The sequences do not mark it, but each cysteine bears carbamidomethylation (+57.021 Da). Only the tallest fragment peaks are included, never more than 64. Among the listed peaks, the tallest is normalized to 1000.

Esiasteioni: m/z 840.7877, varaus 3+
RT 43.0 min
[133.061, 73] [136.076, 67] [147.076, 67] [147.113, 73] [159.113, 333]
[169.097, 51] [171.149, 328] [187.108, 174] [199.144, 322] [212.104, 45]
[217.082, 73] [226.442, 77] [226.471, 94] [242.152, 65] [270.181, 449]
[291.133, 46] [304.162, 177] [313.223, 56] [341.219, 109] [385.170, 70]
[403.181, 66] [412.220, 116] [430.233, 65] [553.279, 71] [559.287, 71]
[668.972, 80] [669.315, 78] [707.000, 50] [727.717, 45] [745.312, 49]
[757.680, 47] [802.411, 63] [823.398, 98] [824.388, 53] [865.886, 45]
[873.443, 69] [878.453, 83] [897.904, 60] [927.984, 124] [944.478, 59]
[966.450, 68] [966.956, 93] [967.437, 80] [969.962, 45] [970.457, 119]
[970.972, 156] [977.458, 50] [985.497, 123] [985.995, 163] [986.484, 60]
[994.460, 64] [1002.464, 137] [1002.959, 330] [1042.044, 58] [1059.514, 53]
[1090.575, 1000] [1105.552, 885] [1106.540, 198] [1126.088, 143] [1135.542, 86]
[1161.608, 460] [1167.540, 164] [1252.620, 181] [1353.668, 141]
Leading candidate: VVAAPLDVTRPEQVTAAAQLADER - strong
Chemical formula: C108H182N32O37
Explained intensity: 43%
Cleavages seen: 11 of 23
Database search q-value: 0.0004
Precursor neutral mass: 2519.341 Da
Peak assignments:
ion	m/z
a(2)	171.149
b(2)	199.144
int VAA	242.152
b(3)	270.181
y(2)	304.162
a(4)	313.223
b(4)	341.219
y(7)	802.411
y(8)	873.443
y(16)^2+	878.453
y(17)^2+	927.984
y(9)	944.478
y(18)^2+	985.497
y(18)^2+ isotope	985.995
y(19)^2+	1042.044
y(20)^2+	1090.575
y(21)^2+	1126.088
y(22)^2+	1161.608
Apparently also in the isolation window: LSQTFPNADFAEITK, charge 2, m/z 841.42; its peaks: y(1) 147.113, b(4) 430.233, y(10) 1105.552, y(11) 1252.620, y(12) 1353.668

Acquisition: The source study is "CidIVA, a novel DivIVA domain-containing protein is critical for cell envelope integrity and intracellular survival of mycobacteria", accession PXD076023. Protease for the digest: trypsin. Data were collected with HCD fragmentation on orbitrap.